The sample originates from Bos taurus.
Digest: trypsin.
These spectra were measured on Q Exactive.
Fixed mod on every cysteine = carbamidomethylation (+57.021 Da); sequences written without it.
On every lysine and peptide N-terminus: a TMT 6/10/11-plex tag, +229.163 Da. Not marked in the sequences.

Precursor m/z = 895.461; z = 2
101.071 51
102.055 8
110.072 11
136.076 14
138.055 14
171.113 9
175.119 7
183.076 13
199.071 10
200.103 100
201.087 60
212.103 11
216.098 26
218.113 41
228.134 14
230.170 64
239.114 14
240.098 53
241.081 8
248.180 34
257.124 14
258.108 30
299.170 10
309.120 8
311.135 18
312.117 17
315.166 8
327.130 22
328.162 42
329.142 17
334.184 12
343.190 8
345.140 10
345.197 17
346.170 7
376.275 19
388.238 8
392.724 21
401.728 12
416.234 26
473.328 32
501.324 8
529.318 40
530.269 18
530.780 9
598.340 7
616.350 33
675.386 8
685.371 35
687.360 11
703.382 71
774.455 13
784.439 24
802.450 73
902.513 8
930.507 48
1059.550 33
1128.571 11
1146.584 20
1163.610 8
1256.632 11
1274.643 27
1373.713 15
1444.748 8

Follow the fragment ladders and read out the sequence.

For precursor m/z 895.461 and charge 2+: neutral mass 1788.907 Da.

b ladder, read from the N-terminal end, beginning with a proton (1.007):
b1 345.197: +344.190 = D with the terminal +229.16
b2 416.234: +71.037 = A
b3 529.318: +113.084 = L/I
b4 616.350: +87.032 = S
b5 703.382: +87.032 = S
b6 802.450: +99.068 = V
b7 930.507: +128.057 = Q
b8 1059.550: +129.043 = E
b9 1146.584: +87.034 = S
b10 1274.643: +128.059 = Q
b11 1373.713: +99.070 = V
b12 1444.748: +71.035 = A
Subtracting water and the last b ion from MH+: 327.16 = residues left unassigned

These steps get as far as DALSSVQESQVA[327.16 Da], leaving the gaps open. Leu and Ile weigh the same, so both are written L.

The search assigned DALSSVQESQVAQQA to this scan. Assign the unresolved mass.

327.16 = QQA (calculated 327.154)
Total: 1788.906 Da calculated, 1788.907 Da from the precursor.

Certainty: 0.99
Matched peaks:
| m/z | ion |
|---|---|
| 101.071 | Imm-Q |
| 102.055 | Imm-E |
| 171.113 | internal VA |
| 200.103 | y2-18 |
| 201.087 | y2-17 |
| 216.098 | internal SQ |
| 218.113 | y2 |
| 228.134 | internal VQ |
| 230.170 | cleaved tag |
| 240.098 | internal QE-18 |
| 257.124 | internal QQ |
| 258.108 | internal QE |
| 299.170 | internal QVA |
| 315.166 | internal SVQ |
| 327.130 | internal QES-18 |
| 328.162 | y3-18 |
| 329.142 | y3-17 |
| 345.140 | internal QES |
| 345.197 | b1 |
| 346.170 | y3 |
| 388.238 | a2 |
| 416.234 | b2 |
| 501.324 | a3 |
| 529.318 | b3 |
| 598.340 | b4-18 |
| 616.350 | b4 |
| 675.386 | a5 |
| 685.371 | b5-18 |
| 703.382 | b5 |
| 774.455 | a6 |
| 784.439 | b6-18 |
| 802.450 | b6 |
| 902.513 | a7 |
| 930.507 | b7 |
| 1059.550 | b8 |
| 1128.571 | b9-18 |
| 1146.584 | b9 |
| 1256.632 | b10-18 |
| 1274.643 | b10 |
| 1373.713 | b11 |
| 1444.748 | b12 |